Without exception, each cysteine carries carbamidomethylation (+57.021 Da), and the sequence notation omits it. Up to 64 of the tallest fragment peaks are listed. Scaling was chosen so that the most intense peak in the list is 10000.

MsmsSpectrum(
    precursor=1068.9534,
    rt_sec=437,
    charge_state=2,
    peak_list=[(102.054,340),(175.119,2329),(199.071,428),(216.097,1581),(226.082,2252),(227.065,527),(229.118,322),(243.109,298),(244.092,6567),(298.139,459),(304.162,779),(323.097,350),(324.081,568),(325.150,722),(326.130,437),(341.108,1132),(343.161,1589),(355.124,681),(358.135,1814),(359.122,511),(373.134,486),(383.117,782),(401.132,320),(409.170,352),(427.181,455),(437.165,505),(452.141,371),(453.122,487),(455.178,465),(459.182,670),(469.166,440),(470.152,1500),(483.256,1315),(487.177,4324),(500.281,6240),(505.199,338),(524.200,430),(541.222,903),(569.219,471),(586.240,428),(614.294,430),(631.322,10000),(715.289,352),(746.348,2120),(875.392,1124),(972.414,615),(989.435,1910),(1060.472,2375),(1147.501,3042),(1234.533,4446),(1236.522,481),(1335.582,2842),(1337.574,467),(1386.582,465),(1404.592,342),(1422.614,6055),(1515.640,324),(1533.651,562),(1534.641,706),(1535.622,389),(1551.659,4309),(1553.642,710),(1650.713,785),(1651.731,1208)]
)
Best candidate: NENEVESTSSANEDMPVER
ID confidence: 0.99
Theoretical neutral mass: 2135.8913 Da; Error: +0.4 ppm; Share of listed intensity explained: 86%; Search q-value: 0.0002; Order taken from the database: N1-E2, P16-V17
Fragment assignments: immonium E = 102.054, y1 = 175.119, a2 = 216.097, b2-H2O = 226.082, b2-NH3 = 227.065, EV internal = 229.118, b2 = 244.092, y2 = 304.162, NEV-H2O internal = 325.150, b3-NH3 = 341.108, NEV internal = 343.161, ENE-H2O internal = 355.124, b3 = 358.135, ENE internal = 373.134, a4 = 459.182, b4-H2O = 469.166, b4-NH3 = 470.152, y4-NH3 = 483.256, b4 = 487.177, y4 = 500.281, b5-NH3 = 569.219, b5 = 586.240, y5-NH3 = 614.294, y5 = 631.322, b6 = 715.289, y6 = 746.348, y7 = 875.392, y8-NH3 = 972.414, y8 = 989.435, y9 = 1060.472, y10 = 1147.501, y11 = 1234.533, y12 = 1335.582, y13-H2O = 1404.592, y13 = 1422.614, y14-H2O = 1533.651, y14-NH3 = 1534.641, y14 = 1551.659, y15 = 1650.713

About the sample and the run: The digestion used trypsin. MS used: Orbitrap Fusion Lumos.